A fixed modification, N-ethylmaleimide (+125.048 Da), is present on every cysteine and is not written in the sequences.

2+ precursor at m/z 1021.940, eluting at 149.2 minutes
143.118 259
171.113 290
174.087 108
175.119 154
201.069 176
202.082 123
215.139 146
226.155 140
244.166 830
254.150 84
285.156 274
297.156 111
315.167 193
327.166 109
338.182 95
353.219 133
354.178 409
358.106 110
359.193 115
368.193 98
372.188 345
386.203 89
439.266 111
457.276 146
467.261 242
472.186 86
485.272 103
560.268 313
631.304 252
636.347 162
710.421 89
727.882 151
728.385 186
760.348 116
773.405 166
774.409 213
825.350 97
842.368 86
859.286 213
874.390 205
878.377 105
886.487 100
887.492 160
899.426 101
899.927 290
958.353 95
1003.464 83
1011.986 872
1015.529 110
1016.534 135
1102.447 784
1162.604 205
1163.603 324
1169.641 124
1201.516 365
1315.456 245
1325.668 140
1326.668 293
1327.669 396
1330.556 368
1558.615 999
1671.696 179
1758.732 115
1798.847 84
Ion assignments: y2 +PK = 244.166, y3 +D = 359.193, y5 +SN = 560.268, y6 +A = 631.304, y7 +E = 760.348, y8 +N = 874.390, y9 +C = 1102.447, y10 +V = 1201.516, y11 +E = 1330.556, y12 +C = 1558.615, y13 +L = 1671.696, y14 +S = 1758.732, b2 +AV = 171.113, b3 +N = 285.156, b4 +S = 372.188, b5 +L = 485.272, b7 +CE = 842.368, y2-H2O = 226.155, b4-H2O = 354.178, b5-H2O = 467.261, b7-NH3 = 825.350, a2 = 143.118, a5 = 457.276, int(NS-CO) = 174.087, int(NS) = 202.082, int(NSL-H2O) = 297.156, int(NSL) = 315.167, int(CE) = 358.106
Peptide candidates:
1. AVNSLCEVCNEASNDPK 99%
Modified residues: only the fixed ones | Theoretical neutral mass: 2041.8721 Da | Share of listed intensity explained: 55% | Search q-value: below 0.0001 | Source protein: Rhea, isoform B (rhea, Q9VSL8) | Location: 764-780

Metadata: The material is from Drosophila melanogaster. Recorded for this sample: strain: S2R+; material: cells; genotype: control knockdown (lacZ dsRNA). enzyme=trypsin. Mass spectrometer: Q Exactive Plus. Fragmentation method: HCD.